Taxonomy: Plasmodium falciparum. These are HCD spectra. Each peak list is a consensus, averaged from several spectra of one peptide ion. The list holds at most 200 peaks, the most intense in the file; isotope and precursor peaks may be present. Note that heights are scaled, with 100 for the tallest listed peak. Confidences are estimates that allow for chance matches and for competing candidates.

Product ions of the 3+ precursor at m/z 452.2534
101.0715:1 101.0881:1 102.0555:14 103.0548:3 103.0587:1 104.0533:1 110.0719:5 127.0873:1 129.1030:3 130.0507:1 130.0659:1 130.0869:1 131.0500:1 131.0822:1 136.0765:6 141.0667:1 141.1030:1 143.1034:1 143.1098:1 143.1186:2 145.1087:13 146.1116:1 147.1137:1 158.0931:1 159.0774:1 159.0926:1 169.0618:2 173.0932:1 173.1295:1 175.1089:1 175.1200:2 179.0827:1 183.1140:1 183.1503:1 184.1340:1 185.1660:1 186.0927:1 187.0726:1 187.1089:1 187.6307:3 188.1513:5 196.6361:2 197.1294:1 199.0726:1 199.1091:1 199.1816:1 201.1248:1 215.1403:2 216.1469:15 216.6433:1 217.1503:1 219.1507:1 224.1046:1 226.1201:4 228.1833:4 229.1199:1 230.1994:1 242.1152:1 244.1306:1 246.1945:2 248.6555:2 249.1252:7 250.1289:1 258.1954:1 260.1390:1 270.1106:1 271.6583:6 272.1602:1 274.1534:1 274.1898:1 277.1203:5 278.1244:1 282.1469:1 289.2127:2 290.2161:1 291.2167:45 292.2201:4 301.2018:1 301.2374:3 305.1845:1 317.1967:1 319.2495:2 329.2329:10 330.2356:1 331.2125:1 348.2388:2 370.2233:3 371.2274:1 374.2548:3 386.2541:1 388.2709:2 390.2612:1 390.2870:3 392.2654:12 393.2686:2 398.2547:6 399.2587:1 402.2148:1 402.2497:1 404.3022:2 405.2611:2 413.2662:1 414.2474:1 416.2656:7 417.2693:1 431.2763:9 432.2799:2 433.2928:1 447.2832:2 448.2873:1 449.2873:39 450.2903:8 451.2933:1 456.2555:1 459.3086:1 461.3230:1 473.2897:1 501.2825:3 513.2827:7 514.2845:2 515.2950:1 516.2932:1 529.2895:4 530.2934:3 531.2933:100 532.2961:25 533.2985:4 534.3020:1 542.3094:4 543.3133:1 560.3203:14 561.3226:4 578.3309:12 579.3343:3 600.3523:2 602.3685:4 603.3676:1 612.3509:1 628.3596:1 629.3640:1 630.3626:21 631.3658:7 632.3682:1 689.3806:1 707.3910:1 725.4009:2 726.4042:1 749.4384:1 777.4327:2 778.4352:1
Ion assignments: y1+ +K[iTRAQ4plex] (291.2167) | y2+ +T (392.2654) | y2++ (196.6361) | y3+ +G (449.2873) | y4+ +E (578.3309) | y5+ +F (725.4009) | b1+ +[iTRAQ4plex]-A (216.1469) | b2+ +I (329.2329) | b3+ +S (416.2656) | b4+ +D (531.2933) | b5+ +V (630.3626) | b6+ +F (777.4327) | y1-NH3+ (274.1898) | y2-H2O+ (374.2548) | y2-H2O++ (187.6307) | y3-H2O+ (431.2763) | y4-H2O+ (560.3203) | y5-H2O+ (707.3910) | b3-H2O+ (398.2547) | b4-H2O+ (513.2827) | b5-H2O+ (612.3509) | a1+ (188.1513) | a2+ (301.2374) | a3+ (388.2709) | a5+ (602.3685) | a6+ (749.4384) | GT-CO internal (131.0822) | GT-H2O internal (141.0667) | GT internal (159.0774) | EG-H2O internal (169.0618) | IS-CO internal (173.1295) | IS-H2O internal (183.1140) | EG internal (187.0726) | IS internal (201.1248) | FE-CO internal (249.1252) | FE internal (277.1203) | E immonium (102.0555) | whole tag (145.1087) | E immonium 13C (103.0587) | whole tag 13C (146.1116) | b1+ 13C (217.1503) | FE-CO internal 13C (250.1289) | FE internal 13C (278.1244) | y1+ 13C (292.2201) | b2+ 13C (330.2356) | y2+ 13C (393.2686) | b3-H2O+ 13C (399.2587) | b3+ 13C (417.2693) | y3-H2O+ 13C (432.2799) | y3+ 13C (450.2903) | y3+ 13C2 (451.2933) | b4-H2O+ 13C (514.2845) | b4-H2O+ 13C2 (515.2950) | b4+ 13C (532.2961) | b4+ 13C2 (533.2985) | b4+ 13C3 (534.3020) | y4-H2O+ 13C (561.3226) | y4+ 13C (579.3343) | a5+ 13C (603.3676) | b5+ 13C (631.3658) | b5+ 13C2 (632.3682) | y5+ 13C (726.4042) | b6+ 13C (778.4352)
Possible peptides:
1. [iTRAQ4plex]-AISDVFEGTK[iTRAQ4plex], 99%
Elemental formula: C55[13C]6H99N13[15N]2O19
Theoretical neutral mass: 1353.7384 Da
Matched intensity: 78%
Residues the ladder does not order: none